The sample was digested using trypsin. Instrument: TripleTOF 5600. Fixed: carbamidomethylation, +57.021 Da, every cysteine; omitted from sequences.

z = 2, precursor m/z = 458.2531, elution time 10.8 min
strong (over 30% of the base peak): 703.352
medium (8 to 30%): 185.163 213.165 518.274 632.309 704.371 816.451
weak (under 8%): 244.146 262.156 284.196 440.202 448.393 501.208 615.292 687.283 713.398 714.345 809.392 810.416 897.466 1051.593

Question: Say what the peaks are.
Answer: 262.16 is y2, 518.27 is y4, 632.31 is y5, 703.35 is y6, 816.45 is y7, 284.20 is b3, 244.15 is y2-H2O, 615.29 is y5-NH3, 185.16 is a2

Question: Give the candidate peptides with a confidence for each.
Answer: VIANQQSR
Match confidence: confident

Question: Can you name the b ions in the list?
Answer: b3.